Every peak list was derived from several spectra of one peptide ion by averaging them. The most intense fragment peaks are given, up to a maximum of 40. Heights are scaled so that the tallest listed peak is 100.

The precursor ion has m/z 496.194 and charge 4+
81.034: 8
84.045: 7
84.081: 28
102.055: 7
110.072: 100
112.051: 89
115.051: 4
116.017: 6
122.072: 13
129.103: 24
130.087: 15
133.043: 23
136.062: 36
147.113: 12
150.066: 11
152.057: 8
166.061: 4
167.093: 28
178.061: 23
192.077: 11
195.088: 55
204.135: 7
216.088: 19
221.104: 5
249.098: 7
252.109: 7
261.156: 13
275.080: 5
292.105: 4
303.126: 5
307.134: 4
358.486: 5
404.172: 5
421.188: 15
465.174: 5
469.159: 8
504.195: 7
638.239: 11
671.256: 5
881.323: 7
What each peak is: 147.113 = y1; 204.135 = y2; 261.156 = y3; 421.188 = y4; 638.239 = y6; 881.323 = y9; 671.256 = y13^2; 195.088 = b2; 252.109 = b3; 504.195 = b5; 129.103 = y1-18; 130.087 = y1-17; 167.093 = a2; 115.051 = internal-GG; 275.080 = internal-C[+57.0215]GG; 404.172 = internal-HEH; 84.045 = E-18 immonium; 84.081 = K-17 immonium; 102.055 = E immonium; 110.072 = H immonium; 133.043 = C(cam) immonium
Ranking:
- GHGHDHGHEHGGEGC[+57.0215]C[+57.0215]GGK, 0.99
Modifications: carbamidomethylation on C15 and carbamidomethylation on C16
Theoretical neutral mass: 1980.7452 Da
Explained intensity: 58%
Bonds covered: 10 of 18
Source protein: FKBP-type peptidyl-prolyl cis-trans isomerase SlyD (slyD, P0A9K9)
Location: 170-188

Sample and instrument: Taxon: Escherichia coli. For these spectra the fragmentation method was HCD.